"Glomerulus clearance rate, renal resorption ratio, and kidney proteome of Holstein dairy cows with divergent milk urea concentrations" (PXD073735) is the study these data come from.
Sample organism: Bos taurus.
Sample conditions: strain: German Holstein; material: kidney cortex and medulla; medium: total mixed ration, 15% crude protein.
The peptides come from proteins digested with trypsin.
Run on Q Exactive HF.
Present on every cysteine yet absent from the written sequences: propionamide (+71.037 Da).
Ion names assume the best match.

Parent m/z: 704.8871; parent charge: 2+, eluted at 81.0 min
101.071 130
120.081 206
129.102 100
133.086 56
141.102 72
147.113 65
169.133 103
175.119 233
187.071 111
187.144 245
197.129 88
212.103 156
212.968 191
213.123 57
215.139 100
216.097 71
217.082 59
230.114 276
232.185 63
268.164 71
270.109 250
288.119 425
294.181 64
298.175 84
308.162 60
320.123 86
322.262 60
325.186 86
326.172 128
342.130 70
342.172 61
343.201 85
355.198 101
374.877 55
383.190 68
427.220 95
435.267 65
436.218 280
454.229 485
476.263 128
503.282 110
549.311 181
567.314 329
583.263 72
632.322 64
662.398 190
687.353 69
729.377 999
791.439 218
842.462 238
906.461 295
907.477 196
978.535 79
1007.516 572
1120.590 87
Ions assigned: y1 +K = 147.113 | y4 +DLQ = 503.282 | y5 +E = 632.322 | y6 +P = 729.377 | y7 +L = 842.462 | b3 +(pyro)-QLT = 326.172 | b4 +Q = 454.229 | b5 +L = 567.314 | y1-H2O = 129.102 | b3-H2O = 308.162 | b4-H2O = 436.218 | a2 = 197.129 | a3 = 298.175 | PED internal = 342.130 | Imm-Q = 101.071
Candidate sequences:
- (pyro)-QLTQLLPEDLQK	0.99
Mods: cyclisation to pyroglutamate on the N-terminus
Calculated mass: 1407.7609 Da
Bonds covered: 7 of 11
Precursor neutral mass: 1407.760 Da
Stretches of unproven order: Q1-T3, D9-Q11
Looks chimeric with: ADTLTDEINFLR, charge 2, m/z 704.36; its peaks: y1 = 175.119 | b2 = 187.071 | b3 = 288.119 | y4 = 549.311 | y5 = 662.398 | y6 = 791.439 | y8 = 1007.516